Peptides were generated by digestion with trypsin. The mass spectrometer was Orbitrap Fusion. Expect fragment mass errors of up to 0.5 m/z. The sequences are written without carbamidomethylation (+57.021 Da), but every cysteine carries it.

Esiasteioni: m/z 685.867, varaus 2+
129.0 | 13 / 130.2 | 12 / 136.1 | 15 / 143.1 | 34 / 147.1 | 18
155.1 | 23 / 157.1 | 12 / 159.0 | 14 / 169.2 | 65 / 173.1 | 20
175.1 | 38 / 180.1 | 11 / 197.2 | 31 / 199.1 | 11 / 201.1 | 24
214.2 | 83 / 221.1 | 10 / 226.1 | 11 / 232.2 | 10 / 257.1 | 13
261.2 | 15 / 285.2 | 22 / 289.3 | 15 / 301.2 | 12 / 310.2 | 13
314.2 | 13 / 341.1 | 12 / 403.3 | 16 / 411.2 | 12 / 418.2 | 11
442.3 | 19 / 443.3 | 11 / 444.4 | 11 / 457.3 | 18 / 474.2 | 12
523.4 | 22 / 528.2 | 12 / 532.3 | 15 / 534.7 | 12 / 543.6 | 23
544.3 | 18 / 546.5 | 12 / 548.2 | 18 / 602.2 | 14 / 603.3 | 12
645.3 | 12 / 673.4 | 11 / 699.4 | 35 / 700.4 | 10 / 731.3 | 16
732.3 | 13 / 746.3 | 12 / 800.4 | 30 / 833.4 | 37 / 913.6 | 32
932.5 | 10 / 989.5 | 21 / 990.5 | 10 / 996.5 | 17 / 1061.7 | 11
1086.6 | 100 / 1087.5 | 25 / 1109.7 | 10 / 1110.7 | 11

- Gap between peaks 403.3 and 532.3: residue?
  Between the peaks lies a gap of 129.0, matching glutamate (E), for which the residue mass is 129.0.

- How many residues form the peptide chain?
  Length: 14 residues.

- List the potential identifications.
  AAAAPGVSTLELDR 99%

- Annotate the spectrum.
  175.1 [y1]; 403.3 [y3]; 532.3 [y4]; 645.3 [y5]; 746.3 [y6]; 833.4 [y7]; 932.5 [y8]; 989.5 [y9]; 1086.6 [y10]; 143.1 [b2]; 214.2 [b3]; 285.2 [b4]; 157.1 [y1-H2O]; 257.1 [a4]; 411.2 [a6]; 990.5 [y9+i]; 1087.5 [y10+i]

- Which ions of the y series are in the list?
  y1, y3, y4, y5, y6, y7, y8, y9 and y10.